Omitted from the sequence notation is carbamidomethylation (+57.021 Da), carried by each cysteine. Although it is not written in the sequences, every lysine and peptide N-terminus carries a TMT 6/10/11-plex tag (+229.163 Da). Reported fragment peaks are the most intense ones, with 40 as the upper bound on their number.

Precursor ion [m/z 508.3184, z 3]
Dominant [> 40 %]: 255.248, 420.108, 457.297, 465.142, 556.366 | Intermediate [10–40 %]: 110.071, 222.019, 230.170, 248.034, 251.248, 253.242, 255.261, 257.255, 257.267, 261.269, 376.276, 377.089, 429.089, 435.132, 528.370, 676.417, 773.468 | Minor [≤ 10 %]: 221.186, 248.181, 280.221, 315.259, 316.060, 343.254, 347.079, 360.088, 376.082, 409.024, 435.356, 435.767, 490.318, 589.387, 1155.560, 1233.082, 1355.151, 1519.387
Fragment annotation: 376.276 is y1 | 490.318 is y2 | 589.387 is y3 | 676.417 is y4 | 773.468 is y5 | 435.767 is y6^2+ | 343.254 is b1 | 457.297 is b2 | 556.366 is b3 | 315.259 is a1 | 528.370 is a3 | 230.170 is tag ion
Top candidate: INVPPPSVNK
Match confidence: 0.99
Formula: C64[13C]8H121N15[15N]2O18 | Precursor mass error: +3.2 ppm | Matched intensity: 30% | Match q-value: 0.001 | Protein: Vigilin (A0A3Q2GMX5) | Protein's organism: Cyprinodon variegatus

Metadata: The biological source of the sample is Cyprinodon variegatus. Sample details: run type: fraction series; material: liver; sex: male; TMT mix: 5 ethinyl estradiol 100 ng/L pools and 5 solvent control (DMSO) pools; time: 7 days exposure. The peptides result from digestion with trypsin. Analysis was carried out on LTQ Orbitrap Elite.